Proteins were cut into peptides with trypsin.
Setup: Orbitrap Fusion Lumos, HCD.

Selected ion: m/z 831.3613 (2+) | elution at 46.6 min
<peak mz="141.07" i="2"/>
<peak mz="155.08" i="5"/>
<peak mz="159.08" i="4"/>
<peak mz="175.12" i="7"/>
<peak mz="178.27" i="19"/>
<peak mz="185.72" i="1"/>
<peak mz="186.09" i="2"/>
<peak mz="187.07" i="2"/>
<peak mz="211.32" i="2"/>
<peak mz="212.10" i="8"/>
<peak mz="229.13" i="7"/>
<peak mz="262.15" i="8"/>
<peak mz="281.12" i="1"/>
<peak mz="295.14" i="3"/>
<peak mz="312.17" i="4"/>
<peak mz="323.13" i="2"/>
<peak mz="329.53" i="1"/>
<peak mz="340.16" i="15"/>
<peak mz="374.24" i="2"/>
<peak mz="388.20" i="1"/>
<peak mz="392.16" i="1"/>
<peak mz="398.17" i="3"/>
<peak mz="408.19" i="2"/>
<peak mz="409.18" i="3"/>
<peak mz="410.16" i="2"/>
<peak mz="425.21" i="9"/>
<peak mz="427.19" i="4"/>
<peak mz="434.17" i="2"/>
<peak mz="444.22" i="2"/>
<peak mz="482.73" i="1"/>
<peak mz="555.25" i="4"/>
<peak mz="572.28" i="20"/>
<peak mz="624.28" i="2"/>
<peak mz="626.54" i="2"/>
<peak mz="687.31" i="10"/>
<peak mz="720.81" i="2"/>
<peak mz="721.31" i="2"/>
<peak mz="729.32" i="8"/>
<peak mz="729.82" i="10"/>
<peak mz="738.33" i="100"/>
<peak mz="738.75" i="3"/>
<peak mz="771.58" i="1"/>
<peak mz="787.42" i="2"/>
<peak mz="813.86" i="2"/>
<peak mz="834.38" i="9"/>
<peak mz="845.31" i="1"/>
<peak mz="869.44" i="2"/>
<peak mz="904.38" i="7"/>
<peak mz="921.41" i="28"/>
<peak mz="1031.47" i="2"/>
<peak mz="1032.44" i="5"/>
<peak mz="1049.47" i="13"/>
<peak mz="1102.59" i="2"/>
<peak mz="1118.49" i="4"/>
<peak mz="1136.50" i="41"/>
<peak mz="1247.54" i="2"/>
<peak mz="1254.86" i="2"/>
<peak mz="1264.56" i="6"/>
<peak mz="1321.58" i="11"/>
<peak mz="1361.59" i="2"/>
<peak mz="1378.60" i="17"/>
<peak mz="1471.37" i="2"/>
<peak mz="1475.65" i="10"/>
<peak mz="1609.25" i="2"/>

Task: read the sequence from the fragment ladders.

Precursor at m/z 831.3613 and 2+, hence neutral mass 1660.708 Da.

y ladder from the C-terminus, baseline water + proton = 19.018:
y1 175.12: +156.10 = R
y2 262.15: +87.03 = S
y3 425.21: +163.06 = Y
y4 572.28: +147.07 = F
y5 687.31: +115.03 = D
y6 834.38: +147.07 = F
y7 921.41: +87.03 = S
y8 1049.47: +128.06 = Q
y9 1136.50: +87.03 = S
y10 1264.56: +128.06 = Q
y11 1321.58: +57.02 = G
y12 1378.60: +57.02 = G
y13 1475.65: +97.05 = P
Remaining mass between the last y ion and MH+: 186.07 = tentatively W, or A + D, or E + G, order unknown

Start at 1.007 (a proton) and follow the b series from the N-terminus:
b ion 187.07: +186.06 = tentatively W, or A + D, or E + G, order unknown
b ion 398.17: +211.10 = tentatively N + P, order unknown

Putting the steps together: [186.06 Da]PGGQSQSFDFYSR. This is not a full sequence.

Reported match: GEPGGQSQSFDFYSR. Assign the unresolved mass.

The gap of 186.06 is GE, calculated 186.064.
The whole peptide comes to 1660.712 Da, against 1660.708 measured.

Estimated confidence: almost certain
Identified fragments:
y1: 175.12
y2: 262.15
y3: 425.21
y4: 572.28
y5: 687.31
y6: 834.38
y7: 921.41
y8: 1049.47
y9: 1136.50
y10: 1264.56
y11: 1321.58
y12: 1378.60
y13: 1475.65
y13^2: 738.33
b2: 187.07
b5: 398.17
y3-NH3: 408.19
y4-NH3: 555.25
y7-NH3: 904.38
y8-NH3: 1032.44
y9-H2O: 1118.49
y13-H2O^2: 729.32
y13-NH3^2: 729.82
b4-H2O: 323.13
a2: 159.08
int PG: 155.08
int GQ: 186.09
int PGG: 212.10
int PGGQ: 340.16
int PGGQS: 427.19